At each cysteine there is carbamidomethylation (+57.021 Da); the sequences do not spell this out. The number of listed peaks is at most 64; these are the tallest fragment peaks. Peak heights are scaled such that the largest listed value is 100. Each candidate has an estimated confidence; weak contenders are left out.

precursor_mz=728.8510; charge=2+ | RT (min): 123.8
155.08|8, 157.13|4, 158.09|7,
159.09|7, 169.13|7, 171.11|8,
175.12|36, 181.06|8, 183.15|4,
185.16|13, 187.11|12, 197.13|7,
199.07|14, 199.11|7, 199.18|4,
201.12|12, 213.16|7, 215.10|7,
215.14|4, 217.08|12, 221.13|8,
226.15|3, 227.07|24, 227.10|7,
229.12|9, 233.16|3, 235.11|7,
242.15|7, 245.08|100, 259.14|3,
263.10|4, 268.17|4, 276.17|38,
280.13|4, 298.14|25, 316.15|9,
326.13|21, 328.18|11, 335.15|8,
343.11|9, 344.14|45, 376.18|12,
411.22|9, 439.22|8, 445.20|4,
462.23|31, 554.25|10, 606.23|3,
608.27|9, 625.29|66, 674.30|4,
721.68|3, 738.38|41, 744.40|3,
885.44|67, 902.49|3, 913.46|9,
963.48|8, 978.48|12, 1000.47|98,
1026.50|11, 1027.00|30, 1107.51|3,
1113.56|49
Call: EDVIDFIYGETR - 99%
Molecular formula: C65H97N15O23 | Monoisotopic mass: 1455.6882 Da | Precursor mass error: -0.5 ppm | Bond coverage: 9 of 11 | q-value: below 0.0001 | Organism: Ruegeria pomeroyi | Residues the ladder does not order: E1-D2, G9-E10
Labelled peaks:
155.08|8 "?", 157.13|4 "?", 158.09|7 "y1-NH3",
159.09|7 "?", 169.13|7 "?", 171.11|8 "?",
175.12|36 "y1", 181.06|8 "?", 183.15|4 "?",
185.16|13 "int. VI-CO", 187.11|12 "int. DV-CO", 197.13|7 "?",
199.07|14 "?", 199.11|7 "?", 199.18|4 "?",
201.12|12 "int. ID-CO", 213.16|7 "int. VI", 215.10|7 "int. DV",
215.14|4 "?", 217.08|12 "a2", 221.13|8 "?",
226.15|3 "?", 227.07|24 "b2-H2O", 227.10|7 "?",
229.12|9 "int. ID", 233.16|3 "?", 235.11|7 "int. DF-CO",
242.15|7 "?", 245.08|100 "b2", 259.14|3 "y2-NH3",
263.10|4 "int. DF", 268.17|4 "?", 276.17|38 "y2",
280.13|4 "?", 298.14|25 "?", 316.15|9 "a3",
326.13|21 "b3-H2O", 328.18|11 "int. DVI", 335.15|8 "?",
343.11|9 "?", 344.14|45 "b3", 376.18|12 "int. IDF",
411.22|9 "?", 439.22|8 "b4-H2O", 445.20|4 "y4-NH3",
462.23|31 "y4", 554.25|10 "b5-H2O", 606.23|3 "?",
608.27|9 "y5-NH3", 625.29|66 "y5", 674.30|4 "?",
721.68|3 "?", 738.38|41 "y6", 744.40|3 "?",
885.44|67 "y7", 902.49|3 "?", 913.46|9 "?",
963.48|8 "?", 978.48|12 "?", 1000.47|98 "y8",
1026.50|11 "?", 1027.00|30 "?", 1107.51|3 "?",
1113.56|49 "y9"

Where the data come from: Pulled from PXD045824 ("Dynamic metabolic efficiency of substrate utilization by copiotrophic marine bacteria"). Species in the dataset: Alteromonas macleodii and Ruegeria pomeroyi DSS-3. Sample conditions: strain: DSS-3; material: cells; medium: acetate. Proteins were proteolysed with trypsin. The experiment used Orbitrap Fusion as its mass spectrometer.